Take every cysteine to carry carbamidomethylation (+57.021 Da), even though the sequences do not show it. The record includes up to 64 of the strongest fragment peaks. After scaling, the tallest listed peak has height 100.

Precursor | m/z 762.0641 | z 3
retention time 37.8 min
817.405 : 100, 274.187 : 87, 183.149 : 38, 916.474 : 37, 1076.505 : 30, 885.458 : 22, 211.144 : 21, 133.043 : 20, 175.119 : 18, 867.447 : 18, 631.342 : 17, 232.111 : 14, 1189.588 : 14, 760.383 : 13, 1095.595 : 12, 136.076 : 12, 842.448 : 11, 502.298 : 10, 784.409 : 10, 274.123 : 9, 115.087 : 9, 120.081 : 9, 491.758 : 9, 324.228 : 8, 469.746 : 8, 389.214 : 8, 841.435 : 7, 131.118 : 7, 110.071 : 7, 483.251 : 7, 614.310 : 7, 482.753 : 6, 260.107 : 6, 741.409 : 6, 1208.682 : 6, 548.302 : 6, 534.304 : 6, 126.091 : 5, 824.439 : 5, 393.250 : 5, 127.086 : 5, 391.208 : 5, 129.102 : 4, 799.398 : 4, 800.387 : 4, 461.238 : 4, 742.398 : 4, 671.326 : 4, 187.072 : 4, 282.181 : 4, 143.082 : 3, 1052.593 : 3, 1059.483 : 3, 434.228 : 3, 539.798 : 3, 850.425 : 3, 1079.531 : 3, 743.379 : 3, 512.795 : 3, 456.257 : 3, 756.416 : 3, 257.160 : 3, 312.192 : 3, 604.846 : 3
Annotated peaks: 175.119 -> y1 +R, 274.187 -> y2 +V, 389.214 -> y3 +D, 502.298 -> y4 +L, 631.342 -> y5 +E, 760.383 -> y6 +E, 817.405 -> y7 +G, 916.474 -> y8 +V, 1076.505 -> y9 +C, 1189.588 -> y10 +L, 143.082 -> b2 +AA, 614.310 -> b5 +YK(carb)H, 671.326 -> b6 +G, 784.409 -> b7 +L, 885.458 -> b8 +T, 491.758 -> b9 2+ +P, 1095.595 -> b10 +I, 548.302 -> b10 2+, 1208.682 -> b11 +L, 604.846 -> b11 2+, 257.160 -> y2-NH3, 799.398 -> y7-H2O, 1059.483 -> y9-NH3, 867.447 -> b8-H2O, 434.228 -> b8-H2O 2+, 482.753 -> b9-H2O 2+, 115.087 -> a2, 756.416 -> a7, 183.149 -> int(PI-CO), 187.072 -> int(GE), 211.144 -> int(PI), 232.111 -> int(CV-CO), 260.107 -> int(CV), 274.123 -> int(LC), 312.192 -> int(LTP), 324.228 -> int(PIL), 110.071 -> imm H, 133.043 -> imm C(cam), 136.076 -> imm Y, 483.251 -> b9-H2O 2+ iso1
Suggested sequence: AAYK(carb)HGLTPILCVGEELDVR
Estimated confidence: probable
Lower-ranked matches: none in contention
Mods: carbamylation on K4 | Chemical formula: C100H162N28O31S | Error: +1.0 ppm | Backbone bonds with an ion: 16 of 19 | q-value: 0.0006 | From protein: Triosephosphate isomerase (tpiA, Q9Z520) | Position in protein: 121-140 | Taxon: Streptomyces coelicolor | Measured neutral mass: 2283.170 Da | Residues the ladder does not order: Y3-H5

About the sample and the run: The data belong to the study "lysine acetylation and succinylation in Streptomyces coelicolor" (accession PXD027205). Biological source: Streptomyces coelicolor. Protein cleavage by trypsin. Fragment spectra were generated by HCD and measured on Q Exactive HF-X.